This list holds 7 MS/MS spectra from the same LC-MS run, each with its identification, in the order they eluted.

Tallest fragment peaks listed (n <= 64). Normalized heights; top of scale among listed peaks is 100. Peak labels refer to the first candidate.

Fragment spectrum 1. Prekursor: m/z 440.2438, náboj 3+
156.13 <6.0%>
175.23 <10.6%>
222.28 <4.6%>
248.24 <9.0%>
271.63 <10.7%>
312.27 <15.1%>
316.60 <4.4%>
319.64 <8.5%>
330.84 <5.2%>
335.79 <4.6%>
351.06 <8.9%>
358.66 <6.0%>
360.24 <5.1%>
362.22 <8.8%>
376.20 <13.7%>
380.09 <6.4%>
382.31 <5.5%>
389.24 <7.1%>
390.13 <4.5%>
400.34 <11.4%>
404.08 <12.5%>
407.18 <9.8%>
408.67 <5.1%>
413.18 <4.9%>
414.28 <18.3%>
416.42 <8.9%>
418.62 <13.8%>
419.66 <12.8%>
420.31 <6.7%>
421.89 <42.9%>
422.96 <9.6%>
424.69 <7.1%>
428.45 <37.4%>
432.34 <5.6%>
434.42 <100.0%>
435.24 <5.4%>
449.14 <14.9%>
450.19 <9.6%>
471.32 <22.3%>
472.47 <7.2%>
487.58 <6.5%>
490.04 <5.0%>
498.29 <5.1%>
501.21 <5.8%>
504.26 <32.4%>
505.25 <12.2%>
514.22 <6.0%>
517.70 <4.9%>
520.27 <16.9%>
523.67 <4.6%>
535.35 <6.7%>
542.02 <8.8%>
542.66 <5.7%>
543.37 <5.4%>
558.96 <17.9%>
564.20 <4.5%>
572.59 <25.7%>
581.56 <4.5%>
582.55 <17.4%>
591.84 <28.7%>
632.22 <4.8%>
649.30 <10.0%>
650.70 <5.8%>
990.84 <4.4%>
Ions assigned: y1 +R = 175.23, y2 +H = 312.27, y3 +H = 449.14, y4 +A = 520.27, y5 +Q(deam) = 649.30, y6 2+ +Q = 389.24, y7 2+ +A = 424.69, b2 +(tmt)-LQ = 471.32, b4 2+ +AQ = 335.79, b5 2+ +Q(deam) = 400.34, b7 2+ +AH = 504.26, prec-H2O 3+ = 434.42, b2 M+1 = 472.47
ID: (tmt)-LQAQQ(deam)AHHR
P(correct): 95%

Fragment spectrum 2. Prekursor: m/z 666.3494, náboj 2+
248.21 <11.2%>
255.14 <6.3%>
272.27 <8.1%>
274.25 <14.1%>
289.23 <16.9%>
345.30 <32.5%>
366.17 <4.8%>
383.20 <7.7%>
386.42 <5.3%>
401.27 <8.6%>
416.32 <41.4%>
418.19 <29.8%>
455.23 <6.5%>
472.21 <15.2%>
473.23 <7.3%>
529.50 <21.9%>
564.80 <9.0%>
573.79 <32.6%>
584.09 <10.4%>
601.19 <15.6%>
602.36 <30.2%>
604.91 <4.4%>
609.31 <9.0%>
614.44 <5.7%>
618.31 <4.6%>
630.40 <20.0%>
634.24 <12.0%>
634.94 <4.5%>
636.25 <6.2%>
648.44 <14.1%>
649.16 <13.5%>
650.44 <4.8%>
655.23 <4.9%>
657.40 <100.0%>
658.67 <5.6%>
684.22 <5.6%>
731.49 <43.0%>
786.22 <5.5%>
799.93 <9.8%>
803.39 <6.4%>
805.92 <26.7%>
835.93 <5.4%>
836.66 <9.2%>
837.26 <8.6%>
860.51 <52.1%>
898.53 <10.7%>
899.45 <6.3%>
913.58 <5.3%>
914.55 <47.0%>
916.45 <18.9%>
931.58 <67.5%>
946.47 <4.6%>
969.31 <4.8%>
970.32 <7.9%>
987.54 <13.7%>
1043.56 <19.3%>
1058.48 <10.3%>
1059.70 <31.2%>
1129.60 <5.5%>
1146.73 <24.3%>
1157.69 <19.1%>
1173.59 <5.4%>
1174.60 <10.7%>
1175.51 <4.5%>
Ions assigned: y2 +VR = 274.25, y3 +A = 345.30, y4 +A = 416.32, y5 +L = 529.50, y6 +T = 630.40, y7 +T = 731.49, y8 +E = 860.51, y9 +A = 931.58, y10 +Q = 1059.70, y11 +S = 1146.73, y11 2+ = 573.79, y12 2+ +A = 609.31, b4 = 401.27, b5 +A = 472.21, b6 +E = 601.19, b8 +TT = 803.39, b9 +L = 916.45, b10 +A = 987.54, b11 +A = 1058.48, b12 +V = 1157.69, y9-H2O = 913.58, y9-NH3 = 914.55, b3-H2O = 255.14, b4-H2O = 383.20, b5-NH3 = 455.23, b9-H2O = 898.53, prec-H2O 2+ = 657.40
ID: NASQAETTLAAVR
P(correct): 99%

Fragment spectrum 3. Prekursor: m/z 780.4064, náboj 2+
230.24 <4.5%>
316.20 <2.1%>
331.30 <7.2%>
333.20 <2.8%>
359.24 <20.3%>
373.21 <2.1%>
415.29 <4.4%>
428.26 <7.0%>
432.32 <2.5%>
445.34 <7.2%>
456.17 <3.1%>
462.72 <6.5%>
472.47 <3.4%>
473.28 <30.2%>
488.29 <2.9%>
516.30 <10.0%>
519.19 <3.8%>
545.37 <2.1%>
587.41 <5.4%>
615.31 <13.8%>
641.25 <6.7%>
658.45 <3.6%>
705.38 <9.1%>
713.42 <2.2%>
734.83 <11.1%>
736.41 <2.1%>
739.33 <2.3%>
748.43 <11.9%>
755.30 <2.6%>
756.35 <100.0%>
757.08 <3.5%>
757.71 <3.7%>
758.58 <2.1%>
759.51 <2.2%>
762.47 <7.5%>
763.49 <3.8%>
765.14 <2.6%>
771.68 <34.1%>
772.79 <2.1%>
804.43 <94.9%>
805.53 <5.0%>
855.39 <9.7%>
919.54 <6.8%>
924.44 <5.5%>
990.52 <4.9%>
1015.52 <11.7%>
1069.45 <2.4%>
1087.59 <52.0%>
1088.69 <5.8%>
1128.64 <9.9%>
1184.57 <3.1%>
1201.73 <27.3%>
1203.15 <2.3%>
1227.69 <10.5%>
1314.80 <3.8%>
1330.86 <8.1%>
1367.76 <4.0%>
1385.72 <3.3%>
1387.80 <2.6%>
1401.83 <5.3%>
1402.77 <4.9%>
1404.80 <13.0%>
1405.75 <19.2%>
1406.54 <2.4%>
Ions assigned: y3 +SAR = 333.20, y4 +V = 432.32, y5 +I = 545.37, y6 +C(cam) = 705.38, y7 +V = 804.43, y8 +D = 919.54, y9 +A = 990.52, y10 +P = 1087.59, y11 +N = 1201.73, b1 +(tmt)-E = 359.24, b2 +N = 473.28, b4 +PA = 641.25, b5 +D = 756.35, b6 +V = 855.39, b7 +C(cam) = 1015.52, b8 +I = 1128.64, b9 +V = 1227.69, b10 +S = 1314.80, b11 +A = 1385.72, y3-NH3 = 316.20, y4-NH3 = 415.29, y11-NH3 = 1184.57, b2-NH3 = 456.17, b5-NH3 = 739.33, b11-H2O = 1367.76, a1 = 331.30, a2 = 445.34, prec-H2O 2+ = 771.68, y7 M+1 = 805.53, y10 M+1 = 1088.69
ID: (tmt)-ENPADVC(cam)IVSAR
P(correct): 99%

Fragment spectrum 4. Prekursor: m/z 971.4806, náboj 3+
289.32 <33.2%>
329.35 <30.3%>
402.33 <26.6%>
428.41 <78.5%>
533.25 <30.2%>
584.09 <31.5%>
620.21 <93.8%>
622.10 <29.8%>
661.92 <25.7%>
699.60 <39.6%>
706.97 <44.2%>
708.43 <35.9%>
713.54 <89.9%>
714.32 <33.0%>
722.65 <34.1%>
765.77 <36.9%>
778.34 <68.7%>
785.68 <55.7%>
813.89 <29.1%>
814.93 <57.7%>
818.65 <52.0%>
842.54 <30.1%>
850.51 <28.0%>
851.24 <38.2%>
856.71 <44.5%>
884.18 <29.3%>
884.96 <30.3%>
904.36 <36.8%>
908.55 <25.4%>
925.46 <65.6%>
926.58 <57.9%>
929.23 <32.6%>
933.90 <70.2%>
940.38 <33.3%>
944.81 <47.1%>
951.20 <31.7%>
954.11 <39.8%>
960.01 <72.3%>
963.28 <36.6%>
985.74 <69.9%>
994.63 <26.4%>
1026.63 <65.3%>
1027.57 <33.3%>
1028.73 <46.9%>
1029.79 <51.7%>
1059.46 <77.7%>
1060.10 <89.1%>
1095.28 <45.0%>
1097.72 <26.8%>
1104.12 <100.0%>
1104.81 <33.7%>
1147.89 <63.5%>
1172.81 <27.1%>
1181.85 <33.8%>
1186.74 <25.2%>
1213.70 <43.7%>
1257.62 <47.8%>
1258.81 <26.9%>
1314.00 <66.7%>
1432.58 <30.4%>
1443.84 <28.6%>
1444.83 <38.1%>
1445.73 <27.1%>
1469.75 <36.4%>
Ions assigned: y2 +NR = 289.32, y3 +I = 402.33, y4 +M = 533.25, y5 +S = 620.21, y7 +AS = 778.34, y8 +F = 925.46, y10 +AT = 1097.72, y14 = 1469.75, b1 +(tmt)-V = 329.35, b2 +V = 428.41, b9 = 1186.74, b10 +A = 1257.62, b12 +SV = 1443.84, b13 2+ +S = 765.77, b15 2+ +GL = 851.24, b16 2+ +N(deam) = 908.55, b18 2+ +AT = 994.63, y9 or b8 = 1026.63, b10 M+1 = 1258.81
ID: (tmt)-VVGPNC(cam)LGC(cam)ASVSGLN(deam)ATFASSMINR
P(correct): 90%

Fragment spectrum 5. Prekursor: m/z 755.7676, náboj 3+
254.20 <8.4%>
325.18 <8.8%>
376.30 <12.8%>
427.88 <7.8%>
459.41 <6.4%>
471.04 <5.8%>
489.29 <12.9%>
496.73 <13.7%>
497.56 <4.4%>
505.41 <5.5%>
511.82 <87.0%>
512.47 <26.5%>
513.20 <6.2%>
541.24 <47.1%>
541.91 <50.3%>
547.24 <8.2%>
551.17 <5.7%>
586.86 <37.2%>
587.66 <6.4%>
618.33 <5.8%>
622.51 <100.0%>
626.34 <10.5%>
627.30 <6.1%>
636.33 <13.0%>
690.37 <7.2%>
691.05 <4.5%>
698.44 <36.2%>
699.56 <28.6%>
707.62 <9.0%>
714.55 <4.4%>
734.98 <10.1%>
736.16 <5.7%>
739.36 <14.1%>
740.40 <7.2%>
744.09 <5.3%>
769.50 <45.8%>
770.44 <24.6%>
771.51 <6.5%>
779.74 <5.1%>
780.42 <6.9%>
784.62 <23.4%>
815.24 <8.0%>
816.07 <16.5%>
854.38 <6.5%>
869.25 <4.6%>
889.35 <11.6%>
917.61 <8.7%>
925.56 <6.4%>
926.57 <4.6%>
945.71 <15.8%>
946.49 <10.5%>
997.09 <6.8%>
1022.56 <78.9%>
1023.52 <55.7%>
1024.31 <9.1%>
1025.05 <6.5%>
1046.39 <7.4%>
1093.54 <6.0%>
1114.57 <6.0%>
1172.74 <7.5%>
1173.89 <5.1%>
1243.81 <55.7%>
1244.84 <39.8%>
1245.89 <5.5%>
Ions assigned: y6 = 698.44, y7 +A = 769.50, y9 +GV = 925.56, y10 +P = 1022.56, y10 2+ = 511.82, y11 +A = 1093.54, y11 2+ = 547.24, b3 +(tmt)-GLL = 513.20, b4 +L = 626.34, b5 +L = 739.36, b6 +D = 854.38, b9 +SC(cam)A = 1172.74, b9 2+ = 586.86, b10 +A = 1243.81, b10 2+ = 622.51, b14 2+ = 784.62, b16 2+ +PL = 889.35, b12-H2O 2+ = 690.37, b5 M+1 = 740.40, y7 M+1 = 770.44, y9 M+1 = 926.57, y10 M+1 = 1023.52, b9 M+1 = 1173.89, b10 M+1 = 1244.84
ID: (tmt)-GLLLLDSC(cam)AAPGVAPLDVVR
P(correct): 90%

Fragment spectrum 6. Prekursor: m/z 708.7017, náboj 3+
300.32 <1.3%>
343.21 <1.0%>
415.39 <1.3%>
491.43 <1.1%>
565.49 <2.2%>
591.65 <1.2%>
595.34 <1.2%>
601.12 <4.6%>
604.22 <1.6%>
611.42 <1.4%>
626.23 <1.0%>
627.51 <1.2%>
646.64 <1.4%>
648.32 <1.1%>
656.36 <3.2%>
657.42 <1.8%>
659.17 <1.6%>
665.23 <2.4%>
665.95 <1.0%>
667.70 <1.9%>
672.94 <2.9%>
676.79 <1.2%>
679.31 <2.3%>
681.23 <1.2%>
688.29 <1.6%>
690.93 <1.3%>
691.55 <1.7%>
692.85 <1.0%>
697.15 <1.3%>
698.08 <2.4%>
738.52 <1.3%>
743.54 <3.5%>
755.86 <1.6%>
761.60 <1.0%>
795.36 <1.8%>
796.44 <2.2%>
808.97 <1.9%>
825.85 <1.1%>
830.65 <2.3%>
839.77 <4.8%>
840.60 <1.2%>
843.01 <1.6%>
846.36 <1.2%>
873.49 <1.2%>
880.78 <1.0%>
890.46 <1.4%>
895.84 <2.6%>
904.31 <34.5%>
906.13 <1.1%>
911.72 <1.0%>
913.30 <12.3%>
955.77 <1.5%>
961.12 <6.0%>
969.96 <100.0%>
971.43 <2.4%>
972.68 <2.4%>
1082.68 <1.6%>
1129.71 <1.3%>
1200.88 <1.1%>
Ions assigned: b4 = 656.36, b5 +S = 743.54, b9 2+ = 565.49, b10 2+ +A = 601.12, b11 2+ +E = 665.23, b14 2+ +FNS = 839.77, b15 2+ +F = 913.30, b16 2+ +L = 969.96, b14-H2O 2+ = 830.65, b15-H2O 2+ = 904.31, b4 M+1 = 657.42
ID: (tmt)-LAEISPAAM(ox)AEFNSFLPA
P(correct): 90%

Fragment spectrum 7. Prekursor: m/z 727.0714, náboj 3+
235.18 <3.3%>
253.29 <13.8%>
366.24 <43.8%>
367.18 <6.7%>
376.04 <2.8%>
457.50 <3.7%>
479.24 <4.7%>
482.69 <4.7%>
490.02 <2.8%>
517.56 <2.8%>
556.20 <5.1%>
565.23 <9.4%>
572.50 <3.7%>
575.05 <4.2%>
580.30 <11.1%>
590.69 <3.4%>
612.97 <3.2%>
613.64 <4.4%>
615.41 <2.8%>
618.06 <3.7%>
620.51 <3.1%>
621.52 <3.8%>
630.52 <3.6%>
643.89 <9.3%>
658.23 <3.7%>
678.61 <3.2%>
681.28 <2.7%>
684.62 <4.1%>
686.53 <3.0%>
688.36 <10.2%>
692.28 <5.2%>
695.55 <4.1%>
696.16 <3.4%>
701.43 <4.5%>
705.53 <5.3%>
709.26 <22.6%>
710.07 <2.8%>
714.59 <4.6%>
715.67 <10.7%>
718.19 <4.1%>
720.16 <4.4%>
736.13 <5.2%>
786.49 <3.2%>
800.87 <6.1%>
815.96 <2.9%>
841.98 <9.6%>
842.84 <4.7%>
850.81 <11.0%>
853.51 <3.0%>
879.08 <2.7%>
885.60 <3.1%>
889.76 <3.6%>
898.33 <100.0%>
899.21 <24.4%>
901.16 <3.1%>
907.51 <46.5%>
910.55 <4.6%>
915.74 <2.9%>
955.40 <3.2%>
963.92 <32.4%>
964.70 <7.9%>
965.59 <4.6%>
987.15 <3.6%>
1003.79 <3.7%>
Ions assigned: y2 +PH = 253.29, y3 +L = 366.24, y4 +I = 479.24, y5 +T = 580.30, y6 +E = 709.26, b9 2+ = 565.23, b14 2+ = 850.81, b15 2+ +I = 907.51, b16 2+ +L = 963.92, b14-H2O 2+ = 841.98, b15-H2O 2+ = 898.33, y3 M+1 = 367.18, y6 M+1 = 710.07
ID: (tmt)-INGVNPTGFLDLETILPH
P(correct): 90%

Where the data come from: The material is from Paratrimastix pyriformis. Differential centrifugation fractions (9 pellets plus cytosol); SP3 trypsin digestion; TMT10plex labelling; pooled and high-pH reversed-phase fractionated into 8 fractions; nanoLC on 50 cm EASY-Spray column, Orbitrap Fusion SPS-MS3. The sample: material: cells; tmt channels: differential centrifugation subcellular fractions (LOPIT). Digest: trypsin. Acquisition: CID on Orbitrap Fusion. Fragment m/z values are accurate only to about 0.5.